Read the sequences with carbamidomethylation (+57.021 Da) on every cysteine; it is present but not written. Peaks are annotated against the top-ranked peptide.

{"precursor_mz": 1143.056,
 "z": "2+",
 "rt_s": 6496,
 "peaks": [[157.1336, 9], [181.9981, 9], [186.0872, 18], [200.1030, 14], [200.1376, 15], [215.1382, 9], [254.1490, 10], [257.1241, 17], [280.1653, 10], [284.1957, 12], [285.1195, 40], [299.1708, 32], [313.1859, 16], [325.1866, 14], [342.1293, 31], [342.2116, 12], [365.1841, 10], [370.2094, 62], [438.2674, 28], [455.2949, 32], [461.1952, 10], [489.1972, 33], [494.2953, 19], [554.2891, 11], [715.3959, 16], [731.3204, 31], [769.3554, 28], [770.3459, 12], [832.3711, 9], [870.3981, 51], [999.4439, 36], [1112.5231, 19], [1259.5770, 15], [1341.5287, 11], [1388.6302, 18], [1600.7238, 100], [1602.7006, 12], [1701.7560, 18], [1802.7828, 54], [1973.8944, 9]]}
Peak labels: none
Putative peptide: unassigned

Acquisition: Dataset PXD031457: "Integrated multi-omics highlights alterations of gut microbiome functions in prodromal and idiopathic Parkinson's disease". Fecal proteins reduced (DTT), alkylated (iodoacetamide), SP3 bead clean-up, trypsin digestion, two peptide elution fractions; nanoLC on Acclaim PepMap C18 coupled via TriVersa NanoMate to Q Exactive HF, full MS 350-1550 m/z at 120,000 resolution, label-free. Sample details: organism: human gut metagenome; material: feces. The digestion used trypsin. Tandem mass spectra were obtained on Q Exactive HF.